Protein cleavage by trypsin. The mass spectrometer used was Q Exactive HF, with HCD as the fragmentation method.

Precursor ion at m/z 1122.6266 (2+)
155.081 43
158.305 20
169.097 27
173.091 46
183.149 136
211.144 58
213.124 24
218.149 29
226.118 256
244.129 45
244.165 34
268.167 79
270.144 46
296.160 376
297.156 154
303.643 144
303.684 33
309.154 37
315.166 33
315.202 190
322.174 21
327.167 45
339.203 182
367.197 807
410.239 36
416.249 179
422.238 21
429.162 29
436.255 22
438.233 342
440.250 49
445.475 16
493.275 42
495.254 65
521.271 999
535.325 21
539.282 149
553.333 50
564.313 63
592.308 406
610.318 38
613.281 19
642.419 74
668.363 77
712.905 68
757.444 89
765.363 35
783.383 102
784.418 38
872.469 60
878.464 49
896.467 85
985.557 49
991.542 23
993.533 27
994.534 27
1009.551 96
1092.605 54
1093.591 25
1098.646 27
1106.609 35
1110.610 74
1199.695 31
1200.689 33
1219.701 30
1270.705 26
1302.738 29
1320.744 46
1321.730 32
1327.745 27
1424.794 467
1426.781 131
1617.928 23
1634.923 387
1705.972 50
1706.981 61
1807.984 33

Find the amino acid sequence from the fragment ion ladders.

Precursor at m/z 1122.6266 and 2+, hence neutral mass 2243.239 Da.

y series read C-terminus first; origin at water plus a proton (19.018):
y2 218.149: +199.131 = perhaps A + K (order unknown)
y3 315.202: +97.053 = P
y4 416.249: +101.047 = T
y6 642.419: +226.170 = possibly L/I + L/I
y7 757.444: +115.025 = D
y8 872.469: +115.025 = D
y9 985.557: +113.088 = L/I
y10 1098.646: +113.089 = L/I
y11 1199.695: +101.049 = T
y ion 1327.745: +128.050 = perhaps Q, or A + G (order unknown)
y ion 1424.794: +97.049 = P
y ion 1634.923: +210.129 = perhaps L/I + P (order unknown)
y ion 1705.972: +71.049 = A
Between the last y ion and the whole peptide (MH+): 538.27 = a gap that this step does not resolve

Series: b; read from: N-terminus; start: a proton (1.007):
b ion 296.160: +295.153 = a gap that this step does not resolve
b ion 367.197: +71.037 = A
b ion 438.233: +71.036 = A
b ion 539.282: +101.049 = T
b ion 610.318: +71.036 = A

What the steps support is [295.153 Da]AATA[210.129 Da]P[128.050 Da]TLLDD[226.170 Da]TP[199.131 Da]; they leave the rest open. Any L could be I.

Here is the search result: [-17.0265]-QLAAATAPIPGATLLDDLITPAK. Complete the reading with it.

295.153 Da is [-17.0265]-QLA, whose residues add up to 295.153.
210.129 Da is PI, whose residues add up to 210.137.
128.050 Da is GA, whose residues add up to 128.059.
226.170 Da is LI, whose residues add up to 226.168.
199.131 Da is AK, whose residues add up to 199.132.
The peptide's calculated mass is 2243.241 Da.

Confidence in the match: confident
Assignments: 155.081: int. PG, 169.097: int. AP, 173.091: int. AT, 183.149: int. PI-CO, 211.144: int. PI, 218.149: y2, 226.118: int. PGA, 244.129: int. AAT, 268.167: a3, 270.144: int. TAP, 296.160: b3, 315.166: int. AAAT, 315.202: y3, 327.167: int. PGAT, 339.203: a4, 367.197: b4, 410.239: a5, 416.249: y4, 436.255: int. PIPGA, 438.233: b5, 440.250: int. PGATL, 521.271: b6-H2O, 539.282: b6, 553.333: int. PGATLL, 592.308: b7-H2O, 610.318: b7, 642.419: y6, 712.905: y14++, 757.444: y7, 872.469: y8, 985.557: y9, 1098.646: y10, 1199.695: y11, 1200.689: y11 isotope, 1327.745: y13, 1424.794: y14, 1634.923: y16, 1705.972: y17, 1706.981: y17 isotope